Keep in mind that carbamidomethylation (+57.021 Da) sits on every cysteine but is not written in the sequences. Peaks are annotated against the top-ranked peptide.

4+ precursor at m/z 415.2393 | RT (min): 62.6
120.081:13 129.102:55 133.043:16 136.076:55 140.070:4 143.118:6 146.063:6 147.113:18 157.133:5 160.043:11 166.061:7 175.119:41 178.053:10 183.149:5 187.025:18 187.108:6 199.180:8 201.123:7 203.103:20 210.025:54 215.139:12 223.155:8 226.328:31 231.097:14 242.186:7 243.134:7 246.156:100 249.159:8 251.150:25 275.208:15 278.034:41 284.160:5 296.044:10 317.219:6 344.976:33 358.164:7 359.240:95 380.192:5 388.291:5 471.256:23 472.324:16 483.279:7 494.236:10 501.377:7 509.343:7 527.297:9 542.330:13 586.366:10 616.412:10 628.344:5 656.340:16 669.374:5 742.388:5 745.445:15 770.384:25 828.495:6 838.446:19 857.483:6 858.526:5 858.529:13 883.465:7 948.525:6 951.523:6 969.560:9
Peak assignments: y1 at 147.113 | y2 at 275.208 | y3 at 388.291 | y4 at 501.377 | y6 at 745.445 | y7 at 858.529 | b2 at 242.186 | b4 at 471.256 | y1-H2O at 129.102 | y8-H2O at 969.560
Possible sequences:
  IKNDVTELEDLIKK, 90%
Mods: none | Elemental formula: C73H128N18O25 | Monoisotopic mass: 1656.9298 Da | Matched intensity: 16% | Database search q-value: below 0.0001 | Precursor neutral mass: 1656.928 Da | Residues the ladder does not order: I1-K2, N3-D4, V5-E7, E9-D10

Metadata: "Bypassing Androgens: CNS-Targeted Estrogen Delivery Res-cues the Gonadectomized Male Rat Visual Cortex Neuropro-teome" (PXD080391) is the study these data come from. The sample analysed here came from Rattus norvegicus. The peptides come from proteins digested with trypsin. Note that the instrument was Orbitrap Exploris 480.